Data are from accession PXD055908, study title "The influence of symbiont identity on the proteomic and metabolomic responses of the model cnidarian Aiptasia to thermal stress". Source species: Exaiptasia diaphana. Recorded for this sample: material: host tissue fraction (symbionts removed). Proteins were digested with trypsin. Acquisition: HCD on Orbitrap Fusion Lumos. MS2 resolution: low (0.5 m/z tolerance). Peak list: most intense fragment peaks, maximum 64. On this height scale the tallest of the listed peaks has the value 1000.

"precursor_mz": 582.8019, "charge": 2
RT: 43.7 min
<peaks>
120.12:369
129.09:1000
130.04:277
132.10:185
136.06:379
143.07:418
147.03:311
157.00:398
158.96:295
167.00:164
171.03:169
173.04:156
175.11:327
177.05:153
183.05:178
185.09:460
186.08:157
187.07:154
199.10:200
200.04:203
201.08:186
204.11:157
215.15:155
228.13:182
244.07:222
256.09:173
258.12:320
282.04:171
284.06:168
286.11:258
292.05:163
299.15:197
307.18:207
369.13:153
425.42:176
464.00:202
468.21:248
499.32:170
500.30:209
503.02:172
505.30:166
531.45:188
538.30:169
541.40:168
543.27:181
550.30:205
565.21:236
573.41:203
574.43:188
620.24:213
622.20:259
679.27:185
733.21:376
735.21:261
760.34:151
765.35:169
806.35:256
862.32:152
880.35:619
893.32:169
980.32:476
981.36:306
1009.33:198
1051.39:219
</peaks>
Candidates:
1. IASSALSDIC(cam)K: 99%
PTMs: carbamidomethylation on C10
Chemical formula: C48H85N13O18S
Calculated mass: 1163.5856 Da
Error: +3.1 ppm
Explained intensity: 31%
Source protein: Sperm-associated antigen 6 (A0A913XEV6)
Location: 186-196
Protein's organism: Exaiptasia diaphana
Residues the ladder does not order: S7-I9
Ion assignments: 147.03: y(1), 307.18: y(2), 622.20: y(5), 735.21: y(6), 806.35: y(7), 893.32: y(8), 980.32: y(9), 1051.39: y(10), 185.09: b(2), 543.27: b(6), 129.09: y(1)-18, 167.00: b(2)-18, 157.00: a(2), 244.07: a(3), 981.36: y(9)+i